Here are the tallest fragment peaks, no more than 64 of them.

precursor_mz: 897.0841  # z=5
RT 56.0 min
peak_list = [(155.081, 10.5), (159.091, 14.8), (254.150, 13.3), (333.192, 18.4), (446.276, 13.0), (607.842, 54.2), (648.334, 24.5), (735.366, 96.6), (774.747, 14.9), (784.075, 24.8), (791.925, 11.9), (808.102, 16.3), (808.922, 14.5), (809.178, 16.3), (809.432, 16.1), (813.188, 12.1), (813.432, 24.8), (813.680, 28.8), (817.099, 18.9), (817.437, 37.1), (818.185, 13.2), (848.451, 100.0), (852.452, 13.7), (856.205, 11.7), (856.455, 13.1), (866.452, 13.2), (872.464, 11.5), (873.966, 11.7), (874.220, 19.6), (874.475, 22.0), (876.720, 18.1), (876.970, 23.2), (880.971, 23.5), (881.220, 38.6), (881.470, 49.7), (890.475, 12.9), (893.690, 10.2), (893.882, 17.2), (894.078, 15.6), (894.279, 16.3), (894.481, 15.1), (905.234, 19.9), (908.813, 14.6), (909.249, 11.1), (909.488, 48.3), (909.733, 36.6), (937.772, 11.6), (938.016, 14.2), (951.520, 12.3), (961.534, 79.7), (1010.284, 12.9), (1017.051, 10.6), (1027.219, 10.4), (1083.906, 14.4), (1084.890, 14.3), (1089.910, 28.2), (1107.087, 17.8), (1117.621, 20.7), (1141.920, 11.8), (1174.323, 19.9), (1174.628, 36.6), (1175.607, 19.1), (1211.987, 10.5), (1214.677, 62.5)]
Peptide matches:
1) LDQEEFARLWKRLVHYQHVFQKVQTSPGVLLSSDLWK (90%)
Calculated mass: 4480.3808 Da; Explained intensity: 47%; Cleavages seen: 13 of 36; From protein: Calpain-13 (CAPN13, Q6MZZ7); Residues the ladder does not order: L1-Q17, F20-Q21, K22-Q24, T25-S26, G28-V29, S33-D34, W36-K37
Identified fragments: 333.192 y2, 446.276 y3, 648.334 y5, 735.366 y6, 848.451 y7, 961.534 y8, 1117.621 y10, 1214.677 y11, 607.842 y11++, 1017.051 y18++, 1107.087 b17++, 1175.607 b18++, 784.075 b18+++, 817.099 b19+++, 908.813 b21+++, 1027.219 b24+++, 1089.910 b26+++, 1211.987 b30+++, 155.081 int PG, 254.150 int PGV, 159.091 W immonium, 817.437 b19+++ M+1

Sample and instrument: The sample was obtained from Homo sapiens. Cleavage enzyme: trypsin. These are HCD spectra.